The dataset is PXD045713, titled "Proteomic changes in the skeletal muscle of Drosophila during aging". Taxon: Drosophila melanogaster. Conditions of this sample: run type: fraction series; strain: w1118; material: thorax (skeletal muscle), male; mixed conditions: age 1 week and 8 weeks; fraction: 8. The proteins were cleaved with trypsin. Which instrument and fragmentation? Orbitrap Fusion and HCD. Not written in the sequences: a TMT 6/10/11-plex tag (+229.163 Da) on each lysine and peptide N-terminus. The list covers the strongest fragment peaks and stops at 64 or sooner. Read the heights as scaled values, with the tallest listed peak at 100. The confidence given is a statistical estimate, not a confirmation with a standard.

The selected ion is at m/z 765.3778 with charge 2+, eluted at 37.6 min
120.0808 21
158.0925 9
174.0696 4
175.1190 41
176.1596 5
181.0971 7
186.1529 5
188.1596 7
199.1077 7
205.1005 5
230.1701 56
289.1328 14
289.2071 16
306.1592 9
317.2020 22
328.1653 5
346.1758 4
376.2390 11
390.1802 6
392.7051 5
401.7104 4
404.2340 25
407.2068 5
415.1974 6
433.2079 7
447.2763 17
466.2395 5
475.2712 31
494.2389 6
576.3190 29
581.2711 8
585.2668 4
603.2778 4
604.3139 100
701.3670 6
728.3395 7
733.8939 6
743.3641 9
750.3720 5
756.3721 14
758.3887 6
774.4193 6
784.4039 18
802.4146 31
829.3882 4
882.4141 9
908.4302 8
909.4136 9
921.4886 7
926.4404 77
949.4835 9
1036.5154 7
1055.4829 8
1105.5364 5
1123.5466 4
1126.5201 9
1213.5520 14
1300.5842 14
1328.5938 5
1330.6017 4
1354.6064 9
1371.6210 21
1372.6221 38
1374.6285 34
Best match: SSAEPTFSSTMR
P(correct): 0.99
Calculated mass: 1528.7394 Da | Bond coverage: 11 of 11 | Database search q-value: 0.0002 | Protein match: Short stop, isoform H (shot, A1Z9J3) | Residues: 8777-8788 | Organism: Drosophila melanogaster | Residues the ladder does not order: none
Matched peaks: 175.1190 = y_1; 306.1592 = y_2; 407.2068 = y_3; 494.2389 = y_4; 581.2711 = y_5; 728.3395 = y_6; 829.3882 = y_7; 415.1974 = y_7 2+; 926.4404 = y_8; 1055.4829 = y_9; 1126.5201 = y_10; 1213.5520 = y_11; 317.2020 = b_1; 404.2340 = b_2; 475.2712 = b_3; 604.3139 = b_4; 701.3670 = b_5; 802.4146 = b_6; 949.4835 = b_7; 1036.5154 = b_8; 1123.5466 = b_9; 158.0925 = y_1-NH3; 289.1328 = y_2-NH3; 390.1802 = y_3-NH3; 908.4302 = y_8-H2O; 909.4136 = y_8-NH3; 784.4039 = b_6-H2O; 1105.5364 = b_9-H2O; 289.2071 = a_1; 376.2390 = a_2; 447.2763 = a_3; 576.3190 = a_4; 774.4193 = a_6; 921.4886 = a_7; 756.3721 = parent-H2O 2+; 181.0971 = int(PT-H2O); 199.1077 = int(PT); 328.1653 = int(PTF-H2O); 346.1758 = int(PTF); 433.2079 = int(PTFS); 120.0808 = Imm-F; 230.1701 = whole tag